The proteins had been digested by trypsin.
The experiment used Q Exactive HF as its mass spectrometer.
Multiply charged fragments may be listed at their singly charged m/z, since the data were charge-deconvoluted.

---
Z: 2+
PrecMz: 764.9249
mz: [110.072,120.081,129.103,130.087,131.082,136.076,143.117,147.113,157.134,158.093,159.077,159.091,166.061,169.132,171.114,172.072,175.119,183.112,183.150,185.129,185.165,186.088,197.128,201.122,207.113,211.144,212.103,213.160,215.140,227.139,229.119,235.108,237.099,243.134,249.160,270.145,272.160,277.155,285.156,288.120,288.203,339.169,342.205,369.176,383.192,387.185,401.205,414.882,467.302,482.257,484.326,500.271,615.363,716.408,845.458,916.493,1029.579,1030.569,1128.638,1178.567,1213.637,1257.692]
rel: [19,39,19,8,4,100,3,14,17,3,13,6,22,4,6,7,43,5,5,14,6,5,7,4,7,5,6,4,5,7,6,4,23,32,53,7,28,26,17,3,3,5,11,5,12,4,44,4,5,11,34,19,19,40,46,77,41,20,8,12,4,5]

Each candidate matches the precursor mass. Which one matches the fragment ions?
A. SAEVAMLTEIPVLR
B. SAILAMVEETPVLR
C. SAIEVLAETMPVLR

C
b and y ions that find a matching peak: 6 for A, 6 for B and 14 for C.

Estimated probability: 0.99
Explained peaks: [(175.12, "y1"), (288.20, "y2"), (484.33, "y4"), (615.36, "y5"), (716.41, "y6"), (845.46, "y7"), (916.49, "y8"), (1029.58, "y9"), (1128.64, "y10"), (1257.69, "y11"), (159.08, "b2"), (272.16, "b3"), (401.21, "b4"), (500.27, "b5"), (158.09, "y1-NH3"), (467.30, "y4-NH3"), (383.19, "b4-H2O"), (482.26, "b5-H2O"), (131.08, "a2"), (157.13, "int AI-CO"), (169.13, "int PV-CO"), (185.13, "int AI"), (185.17, "int VL-CO"), (197.13, "int PV"), (201.12, "int EV-CO"), (213.16, "int VL"), (215.14, "int IE-CO"), (229.12, "int EV"), (243.13, "int IE"), (342.21, "int IEV")]